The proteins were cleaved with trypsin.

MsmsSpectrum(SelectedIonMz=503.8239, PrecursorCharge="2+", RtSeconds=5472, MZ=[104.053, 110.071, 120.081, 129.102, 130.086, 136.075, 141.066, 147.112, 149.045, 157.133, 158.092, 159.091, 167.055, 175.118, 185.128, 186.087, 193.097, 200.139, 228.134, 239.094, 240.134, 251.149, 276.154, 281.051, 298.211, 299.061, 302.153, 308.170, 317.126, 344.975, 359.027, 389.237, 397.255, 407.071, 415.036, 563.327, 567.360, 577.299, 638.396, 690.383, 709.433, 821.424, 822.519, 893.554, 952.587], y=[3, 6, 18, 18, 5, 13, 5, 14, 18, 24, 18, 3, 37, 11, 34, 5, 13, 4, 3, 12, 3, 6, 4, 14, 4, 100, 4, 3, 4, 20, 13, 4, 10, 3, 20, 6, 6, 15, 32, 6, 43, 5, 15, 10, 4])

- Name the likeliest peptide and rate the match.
  LAIAAGIHLK - 99%

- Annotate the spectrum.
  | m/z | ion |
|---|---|
| 110.071 | imm. H |
| 129.102 | y1-18 |
| 130.086 | y1-17 |
| 147.112 | y1 |
| 157.133 | a2 |
| 185.128 | b2 |
| 298.211 | b3 |
| 308.170 | internal GIH |
| 397.255 | y3 |
| 567.360 | y5 |
| 638.396 | y6 |
| 709.433 | y7 |
| 822.519 | y8 |
| 893.554 | y9 |

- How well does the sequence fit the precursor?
  m/z calculated: 503.8240. Resulting error: -0.3 ppm.

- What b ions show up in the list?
  b2 and b3.

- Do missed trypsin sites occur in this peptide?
  Missed cleavages: none.